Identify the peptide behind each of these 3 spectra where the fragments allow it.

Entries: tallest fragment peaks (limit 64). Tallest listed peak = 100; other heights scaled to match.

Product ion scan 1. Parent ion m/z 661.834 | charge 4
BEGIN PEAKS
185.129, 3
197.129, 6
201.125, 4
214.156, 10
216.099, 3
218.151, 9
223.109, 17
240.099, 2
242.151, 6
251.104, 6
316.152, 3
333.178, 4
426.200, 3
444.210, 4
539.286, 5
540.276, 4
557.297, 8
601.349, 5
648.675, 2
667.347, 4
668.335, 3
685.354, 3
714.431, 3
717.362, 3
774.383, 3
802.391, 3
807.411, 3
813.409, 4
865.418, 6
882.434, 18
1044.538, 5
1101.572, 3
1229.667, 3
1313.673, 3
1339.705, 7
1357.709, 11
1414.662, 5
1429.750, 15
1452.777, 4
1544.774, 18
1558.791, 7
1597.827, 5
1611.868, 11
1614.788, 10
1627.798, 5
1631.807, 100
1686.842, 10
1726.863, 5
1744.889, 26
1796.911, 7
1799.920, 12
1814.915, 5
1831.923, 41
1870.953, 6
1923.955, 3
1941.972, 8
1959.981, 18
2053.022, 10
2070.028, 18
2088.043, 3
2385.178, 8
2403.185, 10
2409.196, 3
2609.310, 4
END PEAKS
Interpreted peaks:
ion	m/z
internal AL	185.129
y2-NH3	201.125
a2	214.156
internal QS	216.099
y2	218.151
b2	242.151
y3-NH3	316.152
y3	333.178
b4-H2O	426.200
b4	444.210
b5-H2O	539.286
b5	557.297
b6-H2O	667.347
b6-NH3	668.335
b6	685.354
b7	813.409
b8-H2O	882.434
y11	1229.667
y13	1429.750
y14	1544.774
y15-NH3	1614.788
y15	1631.807
y16	1744.889
y17	1831.923
y18-H2O	1941.972
y18	1959.981
y19-H2O	2070.028
y19	2088.043
y22-H2O	2385.178
y22	2403.185
b22-H2O	2409.196
Sequences that fit: {"QISN(deam)LQQSISDAEQRGENALKDAK": "high, 95%"}
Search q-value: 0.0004 | Protein's organism: Homo sapiens | Neutral mass: 2643.307 Da

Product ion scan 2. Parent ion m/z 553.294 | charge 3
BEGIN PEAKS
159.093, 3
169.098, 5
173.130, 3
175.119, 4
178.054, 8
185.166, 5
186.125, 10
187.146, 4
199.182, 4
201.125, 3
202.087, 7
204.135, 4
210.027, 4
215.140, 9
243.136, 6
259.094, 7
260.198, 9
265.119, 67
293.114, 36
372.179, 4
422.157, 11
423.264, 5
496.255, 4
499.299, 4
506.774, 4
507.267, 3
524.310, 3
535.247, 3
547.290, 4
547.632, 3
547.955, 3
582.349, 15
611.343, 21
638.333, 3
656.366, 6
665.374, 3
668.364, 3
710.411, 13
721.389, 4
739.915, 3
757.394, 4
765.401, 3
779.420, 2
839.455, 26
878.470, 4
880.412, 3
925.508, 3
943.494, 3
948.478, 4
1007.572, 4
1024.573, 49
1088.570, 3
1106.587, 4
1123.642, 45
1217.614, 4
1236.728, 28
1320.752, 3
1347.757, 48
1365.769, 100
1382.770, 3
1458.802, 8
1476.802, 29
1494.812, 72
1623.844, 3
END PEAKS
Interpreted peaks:
ion	m/z
internal EI-CO	215.140
internal EI	243.136
internal EE	259.094
y2	260.198
a2	265.119
b2	293.114
internal EEI	372.179
b3	422.157
y3	423.264
y4	524.310
b4	535.247
precursor-H2O+++	547.290
y5	611.343
y6	710.411
y7	839.455
b7	948.478
y8	1024.573
y9	1123.642
b10-H2O	1217.614
y10	1236.728
y11-H2O	1347.757
y11	1365.769
y12-H2O	1476.802
y12	1494.812
Sequences that fit: {"YEEIVK(cam)EVSTYIK": "moderate, 75%"}
Neutral mass: 1656.860 Da

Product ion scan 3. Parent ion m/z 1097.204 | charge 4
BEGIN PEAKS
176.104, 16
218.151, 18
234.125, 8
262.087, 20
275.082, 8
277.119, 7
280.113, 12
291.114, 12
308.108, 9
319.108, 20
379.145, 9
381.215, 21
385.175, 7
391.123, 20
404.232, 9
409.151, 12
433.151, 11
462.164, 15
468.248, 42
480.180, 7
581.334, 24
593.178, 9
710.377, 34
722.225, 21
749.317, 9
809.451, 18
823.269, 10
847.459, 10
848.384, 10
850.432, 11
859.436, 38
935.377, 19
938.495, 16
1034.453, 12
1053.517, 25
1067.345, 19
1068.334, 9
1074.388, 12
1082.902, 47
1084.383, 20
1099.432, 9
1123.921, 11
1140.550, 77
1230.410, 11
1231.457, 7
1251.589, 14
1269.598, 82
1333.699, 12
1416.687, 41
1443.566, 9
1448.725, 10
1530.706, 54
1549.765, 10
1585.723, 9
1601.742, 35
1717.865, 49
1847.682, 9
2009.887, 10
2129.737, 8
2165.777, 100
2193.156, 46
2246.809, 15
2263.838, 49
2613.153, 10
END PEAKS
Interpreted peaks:
ion	m/z
y2	218.151
internal TC(cam)	262.087
internal C(cam)N	275.082
internal FE	277.119
internal C(cam)F-CO	280.113
a2	291.114
internal C(cam)F	308.108
b2	319.108
internal C(cam)FA	379.145
y3	381.215
b3	433.151
y4	468.248
y5	581.334
b4	593.178
y6	710.377
b5	722.225
y7	809.451
b6	823.269
y8	938.495
y9	1053.517
b8	1067.345
b17-NH3++	1074.388
b17++	1082.902
b18-NH3++	1123.921
y10	1140.550
b9	1230.410
y11-H2O	1251.589
y11	1269.598
y13	1530.706
y14	1601.742
y17	2009.887
b18-NH3	2246.809
b18	2263.838
Sequences that fit: {"(cam)-TC(cam)NC(cam)ETEDYGEKFDENDVITC(cam)FANFESDEVELSYAK": "low, 60%"}
Neutral mass: 4384.787 Da

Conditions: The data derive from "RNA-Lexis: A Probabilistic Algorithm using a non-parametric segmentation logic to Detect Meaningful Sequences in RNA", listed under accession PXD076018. The sample was sourced from Homo sapiens. Protease for the digest: trypsin. The instrument in this experiment was Orbitrap Exploris 480. Fragment peaks have been charge-reduced to 1+ wherever their charge could be determined.